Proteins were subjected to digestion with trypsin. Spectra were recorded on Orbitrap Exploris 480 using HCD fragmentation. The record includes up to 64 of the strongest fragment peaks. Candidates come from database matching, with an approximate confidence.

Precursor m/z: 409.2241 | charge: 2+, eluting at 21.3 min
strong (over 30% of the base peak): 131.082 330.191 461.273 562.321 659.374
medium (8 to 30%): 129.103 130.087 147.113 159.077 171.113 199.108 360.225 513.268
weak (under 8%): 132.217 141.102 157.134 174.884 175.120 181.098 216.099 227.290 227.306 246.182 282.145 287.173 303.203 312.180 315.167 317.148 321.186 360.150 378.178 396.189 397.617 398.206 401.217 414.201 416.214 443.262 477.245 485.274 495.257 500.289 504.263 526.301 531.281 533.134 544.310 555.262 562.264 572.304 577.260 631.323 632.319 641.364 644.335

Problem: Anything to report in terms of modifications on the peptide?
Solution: No modifications to list.

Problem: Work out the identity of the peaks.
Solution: y1 +K at 147.113, y2 +V at 246.182, y3 +G at 303.203, y4 +G at 360.225, y5 +T at 461.273, y6 +T at 562.321, y7 +P at 659.374, y7^2+ at 330.191, b2 +SA at 159.077, y1-H2O at 129.103, y1-NH3 at 130.087, y5-H2O at 443.262, y6-H2O at 544.310, y7-H2O at 641.364, y7-H2O^2+ at 321.186, a2 at 131.082, PT-CO internal at 171.113, PT-H2O internal at 181.098, PT internal at 199.108, TGG internal at 216.099, TGGV internal at 315.167, TTGG internal at 317.148, PTTGG internal at 414.201, PTTGGV internal at 513.268

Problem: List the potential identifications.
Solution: SAPTTGGVK
Confidence: 99%

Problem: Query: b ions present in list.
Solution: b2.

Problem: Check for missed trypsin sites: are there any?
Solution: It has none.